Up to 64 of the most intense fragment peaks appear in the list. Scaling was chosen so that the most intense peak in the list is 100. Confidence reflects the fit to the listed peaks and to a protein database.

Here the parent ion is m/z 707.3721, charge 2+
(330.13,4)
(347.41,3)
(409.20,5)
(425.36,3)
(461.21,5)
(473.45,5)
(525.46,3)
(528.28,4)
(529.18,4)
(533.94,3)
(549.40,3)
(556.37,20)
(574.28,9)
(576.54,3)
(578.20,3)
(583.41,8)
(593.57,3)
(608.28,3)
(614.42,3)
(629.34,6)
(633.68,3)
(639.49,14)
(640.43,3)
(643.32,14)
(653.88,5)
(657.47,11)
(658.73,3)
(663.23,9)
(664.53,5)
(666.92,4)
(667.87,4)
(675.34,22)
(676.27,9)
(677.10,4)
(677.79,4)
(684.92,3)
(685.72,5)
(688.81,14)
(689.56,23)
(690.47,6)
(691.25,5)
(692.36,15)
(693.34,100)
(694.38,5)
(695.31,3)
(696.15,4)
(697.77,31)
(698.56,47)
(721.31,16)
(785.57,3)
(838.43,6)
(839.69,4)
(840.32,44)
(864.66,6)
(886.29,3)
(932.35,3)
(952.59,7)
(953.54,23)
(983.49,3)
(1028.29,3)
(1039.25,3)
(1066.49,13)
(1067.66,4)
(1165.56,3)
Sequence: TM[Oxidation]VNLPVMSPFR[Label:13C(6)], 0.55
Annotated peaks: {"425.36": "y3", "643.32": "y5", "952.59": "y8", "1066.49": "y9", "1165.56": "y10", "583.41": "y10^2+", "574.28": "y10-H2O^2+", "330.13": "b3-H2O", "698.56": "precursor-H2O^2+", "1067.66": "y9 iso1"}

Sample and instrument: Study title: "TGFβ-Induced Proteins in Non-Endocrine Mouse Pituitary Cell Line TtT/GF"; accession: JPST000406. Taxon: Mus musculus. Sample details: strain: TtT/GF; material: cultured cells; silac mix: vehicle (light) and TGFβ (heavy); fraction: fraction 23. Proteins were digested with trypsin. Measurements were performed with LTQ Orbitrap as the instrument. Low-resolution MS/MS; allow 0.5 m/z on fragment masses.